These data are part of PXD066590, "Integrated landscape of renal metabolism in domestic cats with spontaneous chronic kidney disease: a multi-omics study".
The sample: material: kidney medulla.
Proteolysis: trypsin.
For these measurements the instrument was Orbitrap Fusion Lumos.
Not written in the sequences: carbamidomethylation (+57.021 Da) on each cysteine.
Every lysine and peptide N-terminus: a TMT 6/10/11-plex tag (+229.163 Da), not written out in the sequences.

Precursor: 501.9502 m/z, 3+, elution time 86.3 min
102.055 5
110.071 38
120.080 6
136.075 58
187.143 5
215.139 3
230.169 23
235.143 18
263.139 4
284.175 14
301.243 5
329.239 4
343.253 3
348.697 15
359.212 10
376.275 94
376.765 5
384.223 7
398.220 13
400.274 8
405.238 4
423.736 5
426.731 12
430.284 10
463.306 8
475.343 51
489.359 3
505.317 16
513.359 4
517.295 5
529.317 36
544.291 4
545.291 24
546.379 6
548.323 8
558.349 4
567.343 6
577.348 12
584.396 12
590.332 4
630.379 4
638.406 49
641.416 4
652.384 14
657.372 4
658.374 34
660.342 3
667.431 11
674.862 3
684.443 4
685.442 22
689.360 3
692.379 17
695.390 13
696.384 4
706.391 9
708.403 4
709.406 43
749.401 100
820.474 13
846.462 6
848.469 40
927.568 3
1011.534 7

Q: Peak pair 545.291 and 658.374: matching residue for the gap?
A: The interval measures 113.083 and matches leucine or isoleucine (L/I), residue mass 113.084.

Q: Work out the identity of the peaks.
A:
376.275,y1 +K
505.317,y2 +E
652.384,y3 +F
709.406,y4 +G
846.462,y5 +H
423.736,y5++
359.212,b1 +E
545.291,b2 +W
658.374,b3 +L
398.220,b4++ +H
426.731,b5++ +G
692.379,y4-NH3
517.295,a2
630.379,a3
102.055,imm E
110.071,imm H
120.080,imm F
230.169,intact tag

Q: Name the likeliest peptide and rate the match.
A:
* EWLHGFEK, probability 99%

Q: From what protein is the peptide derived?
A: Ribosome receptor lysine/proline rich domain-containing protein (KTN1, A0ABI7YP03), residues 1070 to 1077.

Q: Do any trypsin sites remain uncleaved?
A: No, none.

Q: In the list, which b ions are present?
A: b1, b2, b3, b4 and b5.